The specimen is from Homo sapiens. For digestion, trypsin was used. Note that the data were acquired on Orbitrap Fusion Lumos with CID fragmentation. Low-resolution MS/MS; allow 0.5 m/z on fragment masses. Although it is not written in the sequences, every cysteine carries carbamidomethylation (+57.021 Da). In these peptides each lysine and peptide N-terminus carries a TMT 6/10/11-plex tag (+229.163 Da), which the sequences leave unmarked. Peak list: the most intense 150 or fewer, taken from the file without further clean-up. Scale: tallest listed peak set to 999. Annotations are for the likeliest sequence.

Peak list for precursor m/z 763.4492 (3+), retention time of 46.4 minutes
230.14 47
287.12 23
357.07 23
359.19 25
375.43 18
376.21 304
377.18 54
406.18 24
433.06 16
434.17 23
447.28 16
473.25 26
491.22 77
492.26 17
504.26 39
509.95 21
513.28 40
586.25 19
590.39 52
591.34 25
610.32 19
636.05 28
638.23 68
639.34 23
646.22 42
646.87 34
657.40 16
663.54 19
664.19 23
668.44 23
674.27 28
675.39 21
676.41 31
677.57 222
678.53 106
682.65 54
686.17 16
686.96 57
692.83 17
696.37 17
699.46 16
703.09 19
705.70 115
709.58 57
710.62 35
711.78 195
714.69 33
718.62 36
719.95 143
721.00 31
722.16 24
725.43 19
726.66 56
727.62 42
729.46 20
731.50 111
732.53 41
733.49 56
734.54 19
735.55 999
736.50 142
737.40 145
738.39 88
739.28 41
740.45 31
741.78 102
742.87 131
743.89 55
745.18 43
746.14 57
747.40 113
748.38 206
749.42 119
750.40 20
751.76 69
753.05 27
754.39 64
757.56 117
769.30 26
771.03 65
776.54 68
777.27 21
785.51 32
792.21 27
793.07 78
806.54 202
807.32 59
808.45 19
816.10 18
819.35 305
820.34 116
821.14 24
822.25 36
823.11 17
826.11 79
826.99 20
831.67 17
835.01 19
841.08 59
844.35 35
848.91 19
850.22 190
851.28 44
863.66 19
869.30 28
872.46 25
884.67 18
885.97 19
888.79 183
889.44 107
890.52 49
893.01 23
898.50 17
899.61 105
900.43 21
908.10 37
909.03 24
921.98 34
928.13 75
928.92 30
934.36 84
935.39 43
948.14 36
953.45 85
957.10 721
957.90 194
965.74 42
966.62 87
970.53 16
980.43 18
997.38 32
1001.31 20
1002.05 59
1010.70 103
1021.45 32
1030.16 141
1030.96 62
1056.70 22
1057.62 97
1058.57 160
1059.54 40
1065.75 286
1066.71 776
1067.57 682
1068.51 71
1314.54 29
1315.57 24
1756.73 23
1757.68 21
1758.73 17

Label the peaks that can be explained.
y1 +K = 376.21, y3 +VD = 590.39, y5 +AS = 748.38, y6 +A = 819.35, y7 +D = 934.36, y9++ +FK = 719.95, y10++ +L = 776.54, y11++ +V = 826.11, y13++ +GF = 928.13, b1 +G = 287.12, b2 +F = 434.17, b4 +GF = 638.23, b5 +V = 737.40, b7 +LF = 997.38, b9++ +KD = 735.55, b10++ +A = 771.03, b11++ +A = 806.54, b12++ +S = 850.22, b14++ +VD = 957.10, y5-NH3 = 731.50, a2 = 406.18, y4 or b8++ = 677.57, y12++ or b13++ = 899.61, precursor-H2O+++ = 757.56, y1 isotope = 377.18, y3 isotope = 591.34, b4 isotope = 639.34, y5-NH3 isotope = 732.53, b5 isotope = 738.39, y5 isotope = 749.42, y6 isotope = 820.34, y7 isotope = 935.39

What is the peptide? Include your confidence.
GFGFVLFKDAASVDK [confident, 99%]

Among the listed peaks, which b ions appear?
b1, b2, b4, b5, b7, b9, b10, b11, b12 and b14.

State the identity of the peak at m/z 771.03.
That's b10++ at m/z 771.03, in other words the first 10 residues (GFGFVLFKDA), charge 2+.

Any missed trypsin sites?
Yes; the enzyme missed 1, after K8.